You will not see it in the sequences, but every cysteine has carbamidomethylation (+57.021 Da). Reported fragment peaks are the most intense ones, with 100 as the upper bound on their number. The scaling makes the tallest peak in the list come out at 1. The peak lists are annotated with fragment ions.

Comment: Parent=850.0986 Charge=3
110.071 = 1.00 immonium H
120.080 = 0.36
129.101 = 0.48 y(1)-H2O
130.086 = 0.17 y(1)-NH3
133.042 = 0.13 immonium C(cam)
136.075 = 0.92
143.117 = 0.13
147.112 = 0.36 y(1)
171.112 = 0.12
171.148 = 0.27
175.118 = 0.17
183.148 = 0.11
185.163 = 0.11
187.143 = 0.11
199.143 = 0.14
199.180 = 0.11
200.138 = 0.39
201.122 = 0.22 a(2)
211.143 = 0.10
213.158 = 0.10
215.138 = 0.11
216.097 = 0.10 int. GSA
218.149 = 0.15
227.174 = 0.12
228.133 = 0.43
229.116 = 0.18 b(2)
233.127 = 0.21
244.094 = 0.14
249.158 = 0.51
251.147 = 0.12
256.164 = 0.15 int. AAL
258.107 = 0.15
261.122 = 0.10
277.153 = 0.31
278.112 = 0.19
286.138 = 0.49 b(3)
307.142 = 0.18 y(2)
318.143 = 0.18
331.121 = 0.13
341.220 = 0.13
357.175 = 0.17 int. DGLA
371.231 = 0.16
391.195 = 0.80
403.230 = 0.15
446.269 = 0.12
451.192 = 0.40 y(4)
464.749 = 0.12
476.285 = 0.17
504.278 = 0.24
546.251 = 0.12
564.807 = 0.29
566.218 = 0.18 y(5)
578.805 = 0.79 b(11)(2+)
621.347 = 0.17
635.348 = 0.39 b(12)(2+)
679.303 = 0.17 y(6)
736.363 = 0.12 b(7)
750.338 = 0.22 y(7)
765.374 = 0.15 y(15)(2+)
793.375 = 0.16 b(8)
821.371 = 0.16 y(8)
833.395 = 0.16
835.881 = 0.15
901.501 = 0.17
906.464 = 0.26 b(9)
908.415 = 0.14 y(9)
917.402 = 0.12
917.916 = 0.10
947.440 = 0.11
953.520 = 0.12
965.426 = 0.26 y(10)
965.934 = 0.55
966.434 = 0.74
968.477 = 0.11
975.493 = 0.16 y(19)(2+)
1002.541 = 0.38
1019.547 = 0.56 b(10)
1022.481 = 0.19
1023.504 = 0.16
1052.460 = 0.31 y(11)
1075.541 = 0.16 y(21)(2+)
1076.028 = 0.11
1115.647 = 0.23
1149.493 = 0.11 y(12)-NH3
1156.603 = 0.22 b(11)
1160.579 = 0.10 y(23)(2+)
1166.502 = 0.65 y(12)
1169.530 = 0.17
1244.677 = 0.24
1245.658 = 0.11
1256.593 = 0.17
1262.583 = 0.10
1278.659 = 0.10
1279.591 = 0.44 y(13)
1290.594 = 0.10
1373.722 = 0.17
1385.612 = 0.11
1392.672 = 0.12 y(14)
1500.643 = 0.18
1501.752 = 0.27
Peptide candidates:
  LDGLAEHGIIHLINSGSAALDGSCK (confidence 0.99)
Mods: only the fixed ones | Calculated mass: 2547.2751 Da | Mass error: -0.5 ppm | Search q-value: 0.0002 | Observed mass: 2547.274 Da | Order taken from the database: L1-D2, A5-E6, G22-S23

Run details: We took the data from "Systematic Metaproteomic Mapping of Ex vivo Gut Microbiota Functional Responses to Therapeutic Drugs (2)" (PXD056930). Conditions of this sample: organism: human gut metagenome; material: feces (ex vivo cultured gut microbiota). The digestion used trypsin. The fragmentation method was HCD, and the measurements were made on Orbitrap Exploris 480.